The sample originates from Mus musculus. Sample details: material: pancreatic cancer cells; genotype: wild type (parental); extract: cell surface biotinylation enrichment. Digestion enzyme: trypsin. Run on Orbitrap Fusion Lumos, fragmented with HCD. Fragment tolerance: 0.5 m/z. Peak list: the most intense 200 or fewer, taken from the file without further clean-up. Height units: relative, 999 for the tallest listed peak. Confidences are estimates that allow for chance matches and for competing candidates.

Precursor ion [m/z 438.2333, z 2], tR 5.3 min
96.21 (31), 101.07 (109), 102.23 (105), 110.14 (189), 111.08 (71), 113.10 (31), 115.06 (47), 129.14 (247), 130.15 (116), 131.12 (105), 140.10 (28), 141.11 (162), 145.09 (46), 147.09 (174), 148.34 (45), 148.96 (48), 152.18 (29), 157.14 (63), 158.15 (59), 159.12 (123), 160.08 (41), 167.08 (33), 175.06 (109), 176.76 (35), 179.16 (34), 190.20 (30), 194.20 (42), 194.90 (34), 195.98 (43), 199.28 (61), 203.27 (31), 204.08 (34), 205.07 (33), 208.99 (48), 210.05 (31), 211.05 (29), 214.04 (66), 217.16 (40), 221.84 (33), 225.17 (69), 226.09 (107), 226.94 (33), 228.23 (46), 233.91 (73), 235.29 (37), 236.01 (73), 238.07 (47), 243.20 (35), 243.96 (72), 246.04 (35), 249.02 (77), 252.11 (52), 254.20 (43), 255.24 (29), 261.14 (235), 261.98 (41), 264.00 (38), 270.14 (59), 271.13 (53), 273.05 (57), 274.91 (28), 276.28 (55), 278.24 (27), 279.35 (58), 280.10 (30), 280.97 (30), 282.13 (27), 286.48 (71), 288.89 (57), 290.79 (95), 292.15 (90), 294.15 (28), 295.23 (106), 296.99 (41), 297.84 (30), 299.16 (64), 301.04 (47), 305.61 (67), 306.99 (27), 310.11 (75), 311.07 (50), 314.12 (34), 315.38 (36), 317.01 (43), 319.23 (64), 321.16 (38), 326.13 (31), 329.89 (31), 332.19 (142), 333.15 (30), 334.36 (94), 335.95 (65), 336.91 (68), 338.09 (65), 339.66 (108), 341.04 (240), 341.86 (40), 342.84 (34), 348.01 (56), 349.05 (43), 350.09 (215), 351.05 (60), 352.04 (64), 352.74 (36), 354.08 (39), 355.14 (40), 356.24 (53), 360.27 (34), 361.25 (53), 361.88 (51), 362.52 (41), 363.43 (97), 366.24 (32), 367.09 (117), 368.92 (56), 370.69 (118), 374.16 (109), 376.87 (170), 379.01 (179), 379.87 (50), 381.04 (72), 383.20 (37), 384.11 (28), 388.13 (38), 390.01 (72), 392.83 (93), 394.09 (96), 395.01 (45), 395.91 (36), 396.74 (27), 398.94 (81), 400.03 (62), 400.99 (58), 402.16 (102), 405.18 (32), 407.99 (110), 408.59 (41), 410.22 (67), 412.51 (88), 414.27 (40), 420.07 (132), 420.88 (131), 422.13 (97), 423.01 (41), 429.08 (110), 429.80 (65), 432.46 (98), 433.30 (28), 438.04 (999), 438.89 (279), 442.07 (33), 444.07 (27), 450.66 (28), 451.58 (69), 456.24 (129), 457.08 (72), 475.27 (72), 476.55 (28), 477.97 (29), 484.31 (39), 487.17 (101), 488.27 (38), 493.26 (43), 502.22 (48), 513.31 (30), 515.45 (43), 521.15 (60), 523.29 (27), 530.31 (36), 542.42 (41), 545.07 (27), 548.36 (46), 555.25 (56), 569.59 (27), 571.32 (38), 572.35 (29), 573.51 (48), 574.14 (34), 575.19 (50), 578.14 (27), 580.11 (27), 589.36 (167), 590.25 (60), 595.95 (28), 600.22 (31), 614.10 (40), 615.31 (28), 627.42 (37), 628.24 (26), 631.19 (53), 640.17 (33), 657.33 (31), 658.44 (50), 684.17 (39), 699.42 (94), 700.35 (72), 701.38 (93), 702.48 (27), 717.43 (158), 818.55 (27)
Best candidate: ERGLGSEK (70%)
Observed mass: 874.452 Da
Labelled peaks: y1 = 147.09 | y2 = 276.28 | b3-NH3 = 326.13 | y4 = 420.07 | prec-H2O 2+ = 429.08 | b4 = 456.24 | b5 = 513.31 | b6 = 600.22